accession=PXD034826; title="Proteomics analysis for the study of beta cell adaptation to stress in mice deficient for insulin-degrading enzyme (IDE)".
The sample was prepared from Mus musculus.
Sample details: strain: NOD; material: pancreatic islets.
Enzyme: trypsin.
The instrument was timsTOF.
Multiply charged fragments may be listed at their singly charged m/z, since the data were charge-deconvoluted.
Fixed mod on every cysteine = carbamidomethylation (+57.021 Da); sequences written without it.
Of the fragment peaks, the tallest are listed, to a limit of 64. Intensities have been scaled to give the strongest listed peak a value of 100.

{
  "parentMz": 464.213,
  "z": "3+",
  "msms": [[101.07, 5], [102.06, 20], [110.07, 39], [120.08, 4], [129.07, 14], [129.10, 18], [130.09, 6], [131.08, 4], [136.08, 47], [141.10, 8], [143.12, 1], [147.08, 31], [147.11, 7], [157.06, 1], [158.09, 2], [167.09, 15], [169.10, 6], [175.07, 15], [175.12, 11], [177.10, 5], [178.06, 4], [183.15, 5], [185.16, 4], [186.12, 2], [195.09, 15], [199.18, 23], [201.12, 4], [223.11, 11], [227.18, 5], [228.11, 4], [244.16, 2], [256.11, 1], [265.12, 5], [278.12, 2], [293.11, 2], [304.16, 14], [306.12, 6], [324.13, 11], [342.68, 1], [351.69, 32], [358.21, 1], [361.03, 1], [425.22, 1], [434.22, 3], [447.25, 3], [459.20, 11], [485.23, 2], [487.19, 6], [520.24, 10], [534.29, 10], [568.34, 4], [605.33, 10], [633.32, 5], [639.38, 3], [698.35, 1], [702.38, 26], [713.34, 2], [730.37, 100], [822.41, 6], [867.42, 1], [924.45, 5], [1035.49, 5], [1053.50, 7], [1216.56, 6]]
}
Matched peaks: 730.37 (y6+); 136.08 (immonium Y); 110.07 (immonium H); 147.08 (a2+); 102.06 (immonium E); 167.09 (int GH-CO); 195.09 (int GH); 175.07 (b2+); 304.16 (y2+); 175.12 (y1+); 324.13 (int EGH); 520.24 (y4+); 1053.50 (y9+); 1216.56 (y10+); 487.19 (int YEGH); 306.12 (int EGH-H2O); 1035.49 (y9-H2O+); 633.32 (y5+); 265.12 (int YE-CO); 924.45 (y8+); 201.12 (int LS); 434.22 (y7++); 158.09 (y1-NH3+); 713.34 (y6-NH3+); 293.11 (int YE); 157.06 (b2-H2O+); 425.22 (y7-H2O++); 867.42 (y7+)
Shortlist:
1) SSYEGHPLSEER - very high, 99%
Modified residues: none
Molecular formula: C58H87N17O23
Theoretical neutral mass: 1389.6161 Da
Cleavages seen: 9 of 11
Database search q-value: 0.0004
From protein: Secretogranin-1 (Chgb, P16014)
Residues: 300-311
Taxon: Mus musculus
Residues whose order the peaks leave open: S9-E10